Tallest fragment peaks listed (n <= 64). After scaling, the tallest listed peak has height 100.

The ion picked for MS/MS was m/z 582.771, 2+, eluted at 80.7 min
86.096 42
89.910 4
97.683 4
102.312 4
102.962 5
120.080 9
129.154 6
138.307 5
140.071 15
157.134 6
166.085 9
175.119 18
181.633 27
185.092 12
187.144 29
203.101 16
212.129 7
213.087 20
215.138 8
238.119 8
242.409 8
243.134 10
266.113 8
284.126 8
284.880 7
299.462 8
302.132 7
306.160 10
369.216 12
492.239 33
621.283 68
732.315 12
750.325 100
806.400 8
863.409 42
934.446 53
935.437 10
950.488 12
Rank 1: ETALEEWMR (confidence 99%)
Modifications: none | Molecular formula: C50H77N13O17S | Calculated mass: 1163.5281 Da | Bonds covered: 7 of 8 | Termini: one end was not made by the enzyme | Residues the ladder does not order: E1-T2
Fragment annotation: imm L/I 86.096; y1 175.119; a2 203.101; b2-H2O 213.087; internal-LE-CO 215.138; internal-LE 243.134; b3-H2O 284.126; b3 302.132; y2 306.160; y3 492.239; y4 621.283; y5-H2O 732.315; y5 750.325; y6 863.409; y7 934.446

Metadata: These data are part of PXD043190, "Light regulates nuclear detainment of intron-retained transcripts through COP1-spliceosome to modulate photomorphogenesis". Sample origin: Arabidopsis thaliana. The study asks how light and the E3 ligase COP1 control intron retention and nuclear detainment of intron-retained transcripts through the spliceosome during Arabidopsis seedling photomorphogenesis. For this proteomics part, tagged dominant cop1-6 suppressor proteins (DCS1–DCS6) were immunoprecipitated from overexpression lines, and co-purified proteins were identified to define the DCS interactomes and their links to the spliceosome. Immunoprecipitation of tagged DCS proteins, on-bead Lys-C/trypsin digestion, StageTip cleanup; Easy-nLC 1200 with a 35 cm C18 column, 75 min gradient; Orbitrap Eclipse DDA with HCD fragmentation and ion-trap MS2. Recorded for this sample: genotype: DCS2 overexpression (YFP tag); treatment: immunoprecipitation bait DCS2 (YFP tag). The protease used was trypsin. Fragmentation technique: HCD.